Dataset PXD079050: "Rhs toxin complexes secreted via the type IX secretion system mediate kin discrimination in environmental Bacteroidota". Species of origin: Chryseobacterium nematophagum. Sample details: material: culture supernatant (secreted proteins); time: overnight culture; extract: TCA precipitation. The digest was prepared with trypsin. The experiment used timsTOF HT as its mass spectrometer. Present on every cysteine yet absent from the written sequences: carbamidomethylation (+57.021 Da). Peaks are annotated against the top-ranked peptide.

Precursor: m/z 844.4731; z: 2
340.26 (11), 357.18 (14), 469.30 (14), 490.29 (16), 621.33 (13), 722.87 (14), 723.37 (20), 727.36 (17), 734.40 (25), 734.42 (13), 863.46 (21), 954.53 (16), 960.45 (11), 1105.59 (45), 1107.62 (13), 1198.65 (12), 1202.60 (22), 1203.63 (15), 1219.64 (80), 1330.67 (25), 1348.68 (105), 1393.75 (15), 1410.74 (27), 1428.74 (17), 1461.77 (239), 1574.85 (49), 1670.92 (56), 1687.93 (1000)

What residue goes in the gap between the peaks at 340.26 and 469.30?
Delta = 129.04; match: glutamate (E) (residue mass 129.04).

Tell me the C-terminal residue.
That is lysine (K).

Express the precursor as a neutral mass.
With 1.00728 as the proton mass, (m/z − 1.00728) × 2 = 1686.932 Da.

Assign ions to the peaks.
340.26: b_3 | 357.18: internal LEN | 469.30: b_4 | 490.29: y_4 | 621.33: y_5 | 722.87: y_13-NH3++ | 723.37: y_13-NH3++ isotope | 734.40: y_6 | 863.46: y_7 | 954.53: b_9 | 1105.59: y_10 | 1198.65: b_11 | 1202.60: y_11-NH3 | 1219.64: y_11 | 1330.67: y_12-H2O | 1348.68: y_12 | 1410.74: b_13-H2O | 1428.74: b_13 | 1461.77: y_13 | 1574.85: y_14 | 1687.93: p

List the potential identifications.
IILENGGKELMTEIK
Confidence: 0.99
Other contenders: none

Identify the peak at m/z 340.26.
m/z 340.26 is b_3: the first 3 residues (IIL), charge 1+.

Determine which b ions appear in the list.
b3, b4, b9, b11 and b13.

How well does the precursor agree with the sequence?
Against the calculated m/z of 844.4686, the error is +5.4 ppm.